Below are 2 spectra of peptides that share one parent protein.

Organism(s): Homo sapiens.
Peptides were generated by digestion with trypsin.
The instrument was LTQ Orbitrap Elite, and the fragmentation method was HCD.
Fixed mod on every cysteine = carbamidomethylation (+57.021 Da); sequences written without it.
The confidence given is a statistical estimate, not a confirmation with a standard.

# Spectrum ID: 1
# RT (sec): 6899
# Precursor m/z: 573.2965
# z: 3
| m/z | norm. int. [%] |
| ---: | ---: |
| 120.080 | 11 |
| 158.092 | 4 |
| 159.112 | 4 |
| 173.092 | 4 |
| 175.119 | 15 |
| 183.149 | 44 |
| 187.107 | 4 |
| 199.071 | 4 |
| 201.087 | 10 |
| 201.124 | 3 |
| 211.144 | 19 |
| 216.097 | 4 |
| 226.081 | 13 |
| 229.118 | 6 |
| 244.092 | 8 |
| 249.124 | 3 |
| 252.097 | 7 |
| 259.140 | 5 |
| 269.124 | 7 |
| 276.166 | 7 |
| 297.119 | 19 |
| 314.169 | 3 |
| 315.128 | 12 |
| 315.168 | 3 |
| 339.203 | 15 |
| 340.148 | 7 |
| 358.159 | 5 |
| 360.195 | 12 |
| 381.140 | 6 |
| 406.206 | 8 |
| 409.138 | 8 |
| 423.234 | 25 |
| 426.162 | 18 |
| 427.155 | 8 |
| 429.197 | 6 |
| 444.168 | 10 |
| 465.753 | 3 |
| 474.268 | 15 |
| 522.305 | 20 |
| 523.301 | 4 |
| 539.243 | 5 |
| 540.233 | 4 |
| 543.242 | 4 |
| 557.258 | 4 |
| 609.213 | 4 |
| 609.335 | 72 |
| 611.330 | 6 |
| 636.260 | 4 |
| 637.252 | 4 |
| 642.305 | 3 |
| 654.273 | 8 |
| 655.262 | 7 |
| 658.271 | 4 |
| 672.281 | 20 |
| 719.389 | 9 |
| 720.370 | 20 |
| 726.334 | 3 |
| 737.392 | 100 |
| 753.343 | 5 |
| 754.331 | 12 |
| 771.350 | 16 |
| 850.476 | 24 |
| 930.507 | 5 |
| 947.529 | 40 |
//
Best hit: ENAELDVPIQSVFTR (confidence 99%)
Fragment annotation: 737.392 y6; 609.335 y5; 183.149 PI-CO internal; 947.529 y8; 423.234 y3; 850.476 y7; 672.281 b6; 720.370 y6-NH3; 522.305 y4; 297.119 b3-H2O; 211.144 PI internal; 426.162 b4-H2O; 771.350 b7; 474.268 y8^2; 175.119 y1; 339.203 PIQ internal; 226.081 b2-H2O; 754.331 b7-NH3; 315.128 b3; 360.195 y6-H2O^2; 120.080 imm(F); 201.087 AE internal; 444.168 b4; 719.389 y6-H2O; 244.092 b2; 654.273 b6-H2O; 406.206 y3-NH3; 655.262 b6-NH3; 340.148 ELD-H2O internal; 276.166 y2; 429.197 AELD internal; 229.118 LD internal; 539.243 b5-H2O; 358.159 ELD internal; 930.507 y8-NH3; 753.343 b7-H2O; 259.140 y2-NH3; 187.107 SV internal; 557.258 b5; 216.097 a2; 540.233 b5-NH3; 158.092 y1-NH3; 159.112 SV-CO internal; 173.092 AE-CO internal; 201.124 LD-CO internal; 314.169 AEL internal; 465.753 y8-NH3^2; 249.124 FT internal; 315.168 QSV internal

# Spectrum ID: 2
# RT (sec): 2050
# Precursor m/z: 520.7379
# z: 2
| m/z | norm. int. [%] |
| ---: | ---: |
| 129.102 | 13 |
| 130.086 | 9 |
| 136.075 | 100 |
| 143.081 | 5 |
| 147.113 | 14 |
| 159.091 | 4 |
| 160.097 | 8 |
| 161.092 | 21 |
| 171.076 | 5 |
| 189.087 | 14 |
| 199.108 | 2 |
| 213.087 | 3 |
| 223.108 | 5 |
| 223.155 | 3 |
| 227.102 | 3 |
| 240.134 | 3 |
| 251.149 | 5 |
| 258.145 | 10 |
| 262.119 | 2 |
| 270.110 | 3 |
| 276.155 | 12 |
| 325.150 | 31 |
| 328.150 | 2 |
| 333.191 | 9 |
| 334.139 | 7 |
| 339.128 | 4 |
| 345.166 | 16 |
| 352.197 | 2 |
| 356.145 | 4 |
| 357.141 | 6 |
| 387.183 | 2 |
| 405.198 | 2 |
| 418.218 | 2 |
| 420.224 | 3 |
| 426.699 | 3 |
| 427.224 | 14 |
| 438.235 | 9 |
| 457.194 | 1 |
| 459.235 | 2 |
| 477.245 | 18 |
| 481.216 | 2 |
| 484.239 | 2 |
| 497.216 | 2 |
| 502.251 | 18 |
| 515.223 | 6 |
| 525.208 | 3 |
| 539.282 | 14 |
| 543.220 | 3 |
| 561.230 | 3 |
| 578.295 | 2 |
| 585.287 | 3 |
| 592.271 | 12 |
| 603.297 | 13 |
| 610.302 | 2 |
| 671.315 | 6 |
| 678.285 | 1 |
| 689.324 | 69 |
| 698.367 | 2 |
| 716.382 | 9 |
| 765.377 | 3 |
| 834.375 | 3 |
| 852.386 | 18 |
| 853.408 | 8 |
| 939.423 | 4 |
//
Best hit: TSYPDGSWK (confidence 99%)
Fragment annotation: 136.075 imm(Y); 689.324 y6; 161.092 a2; 477.245 y4; 852.386 y7; 345.166 y6^2; 189.087 b2; 147.113 y1; 129.102 y1-H2O; 592.271 y5; 333.191 y2; 130.086 y1-NH3; 334.139 b3-H2O; 357.141 PDGS internal; 671.315 y6-H2O; 171.076 b2-H2O; 939.423 y8; 159.091 imm(W); 426.699 y7^2; 270.110 PDG internal; 420.224 y3; 543.220 PDGSW internal; 213.087 PD internal; 834.375 y7-H2O; 459.235 y4-H2O

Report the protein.
Thrombospondin-1 (THBS1, P07996).

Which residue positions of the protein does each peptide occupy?
ENAELDVPIQSVFTR (175-189), TSYPDGSWK (563-571).

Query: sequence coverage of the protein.
24 of 1170 residues (2%).